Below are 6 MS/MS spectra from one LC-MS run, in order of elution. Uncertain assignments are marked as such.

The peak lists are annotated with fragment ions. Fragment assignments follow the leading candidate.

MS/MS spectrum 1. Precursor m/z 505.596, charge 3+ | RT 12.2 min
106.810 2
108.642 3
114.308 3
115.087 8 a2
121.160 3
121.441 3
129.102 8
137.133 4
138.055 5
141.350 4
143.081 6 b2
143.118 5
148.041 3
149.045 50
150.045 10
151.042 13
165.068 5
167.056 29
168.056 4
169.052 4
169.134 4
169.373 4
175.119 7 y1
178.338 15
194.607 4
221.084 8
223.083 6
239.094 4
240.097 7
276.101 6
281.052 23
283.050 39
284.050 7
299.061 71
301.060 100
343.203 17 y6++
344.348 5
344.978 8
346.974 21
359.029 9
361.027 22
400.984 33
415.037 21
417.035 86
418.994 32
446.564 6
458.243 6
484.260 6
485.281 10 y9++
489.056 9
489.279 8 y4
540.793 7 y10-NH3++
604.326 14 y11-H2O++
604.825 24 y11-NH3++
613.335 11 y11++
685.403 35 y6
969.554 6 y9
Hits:
#1 AAM(ox)QQGNIPVKGER | 0.90
Intensity explained: 18%
Measured neutral mass: 1513.766 Da

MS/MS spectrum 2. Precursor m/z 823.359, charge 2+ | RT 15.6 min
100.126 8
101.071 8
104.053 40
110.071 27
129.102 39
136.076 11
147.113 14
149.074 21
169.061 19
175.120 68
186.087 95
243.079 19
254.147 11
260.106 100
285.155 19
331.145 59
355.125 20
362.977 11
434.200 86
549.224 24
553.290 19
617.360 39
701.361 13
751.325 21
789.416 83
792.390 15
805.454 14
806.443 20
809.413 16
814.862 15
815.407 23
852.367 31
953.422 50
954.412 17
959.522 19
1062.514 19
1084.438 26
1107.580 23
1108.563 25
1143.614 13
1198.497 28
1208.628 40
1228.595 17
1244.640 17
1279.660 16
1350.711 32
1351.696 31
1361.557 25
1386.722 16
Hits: no peptide assigned
Measured neutral mass: 1644.703 Da

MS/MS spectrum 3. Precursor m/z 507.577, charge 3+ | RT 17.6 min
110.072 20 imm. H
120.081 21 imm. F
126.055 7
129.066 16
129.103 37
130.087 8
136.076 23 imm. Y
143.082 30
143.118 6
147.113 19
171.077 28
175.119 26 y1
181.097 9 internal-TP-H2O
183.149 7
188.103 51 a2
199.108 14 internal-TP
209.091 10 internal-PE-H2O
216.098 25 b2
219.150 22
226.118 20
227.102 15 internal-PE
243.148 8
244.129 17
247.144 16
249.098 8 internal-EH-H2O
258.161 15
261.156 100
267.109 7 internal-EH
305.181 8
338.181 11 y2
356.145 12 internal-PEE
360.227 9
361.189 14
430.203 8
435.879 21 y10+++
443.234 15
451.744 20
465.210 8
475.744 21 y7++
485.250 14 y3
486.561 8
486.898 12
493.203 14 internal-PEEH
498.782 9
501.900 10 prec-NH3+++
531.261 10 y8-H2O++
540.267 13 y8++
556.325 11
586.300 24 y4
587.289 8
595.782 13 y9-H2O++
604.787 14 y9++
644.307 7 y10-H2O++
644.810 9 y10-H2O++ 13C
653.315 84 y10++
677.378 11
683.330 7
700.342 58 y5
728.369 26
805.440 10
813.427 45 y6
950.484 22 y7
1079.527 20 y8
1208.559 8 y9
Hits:
#1 NTPEEHLNTFYR | 0.99
Intensity explained: 55%
Measured neutral mass: 1519.709 Da

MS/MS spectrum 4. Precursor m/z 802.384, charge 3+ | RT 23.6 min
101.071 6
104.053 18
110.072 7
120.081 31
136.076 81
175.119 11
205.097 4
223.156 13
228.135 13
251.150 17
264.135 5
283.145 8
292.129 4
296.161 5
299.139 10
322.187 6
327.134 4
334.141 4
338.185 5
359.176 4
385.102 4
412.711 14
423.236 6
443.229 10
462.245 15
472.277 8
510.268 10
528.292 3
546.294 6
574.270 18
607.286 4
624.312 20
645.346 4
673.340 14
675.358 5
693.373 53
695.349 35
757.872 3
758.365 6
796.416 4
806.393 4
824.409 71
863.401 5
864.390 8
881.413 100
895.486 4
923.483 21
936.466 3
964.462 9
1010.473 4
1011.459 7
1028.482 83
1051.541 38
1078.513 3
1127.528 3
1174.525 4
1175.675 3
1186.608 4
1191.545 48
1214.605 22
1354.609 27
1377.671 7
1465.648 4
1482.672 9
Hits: no reliable match
Measured neutral mass: 2404.130 Da

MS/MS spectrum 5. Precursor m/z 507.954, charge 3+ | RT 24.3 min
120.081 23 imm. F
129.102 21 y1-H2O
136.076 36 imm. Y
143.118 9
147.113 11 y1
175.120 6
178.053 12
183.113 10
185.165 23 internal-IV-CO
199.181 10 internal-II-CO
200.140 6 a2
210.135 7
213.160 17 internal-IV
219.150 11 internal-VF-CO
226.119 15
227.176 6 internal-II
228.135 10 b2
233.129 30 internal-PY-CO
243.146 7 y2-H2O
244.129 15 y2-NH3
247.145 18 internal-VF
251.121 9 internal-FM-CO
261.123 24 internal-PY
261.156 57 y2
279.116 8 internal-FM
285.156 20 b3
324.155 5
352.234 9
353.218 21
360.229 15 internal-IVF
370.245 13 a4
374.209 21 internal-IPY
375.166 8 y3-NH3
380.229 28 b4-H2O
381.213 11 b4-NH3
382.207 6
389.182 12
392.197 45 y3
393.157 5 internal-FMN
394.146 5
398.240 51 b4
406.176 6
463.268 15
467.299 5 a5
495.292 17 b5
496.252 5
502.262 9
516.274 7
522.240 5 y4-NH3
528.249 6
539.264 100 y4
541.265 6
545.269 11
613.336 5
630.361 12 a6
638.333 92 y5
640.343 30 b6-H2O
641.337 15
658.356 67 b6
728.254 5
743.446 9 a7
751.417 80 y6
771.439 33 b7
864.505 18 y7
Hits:
#1 QVGIPYIIVFMNK | 0.99
Intensity explained: 83%
Measured neutral mass: 1520.840 Da

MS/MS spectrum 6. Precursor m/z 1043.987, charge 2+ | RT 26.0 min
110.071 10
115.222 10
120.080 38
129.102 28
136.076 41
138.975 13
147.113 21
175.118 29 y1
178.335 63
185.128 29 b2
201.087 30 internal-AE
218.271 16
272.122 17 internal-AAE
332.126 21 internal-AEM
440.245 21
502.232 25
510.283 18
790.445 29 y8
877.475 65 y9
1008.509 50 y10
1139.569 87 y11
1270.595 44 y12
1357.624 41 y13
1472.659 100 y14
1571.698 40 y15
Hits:
#1 IAAEMVDSMMMSGSVSAITR | 0.99
Intensity explained: 66%
Measured neutral mass: 2085.959 Da

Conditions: Species: Vibrio cholerae O1 biovar El Tor str. N16961. For digestion, trypsin was used. Instrument = Orbitrap Fusion Lumos.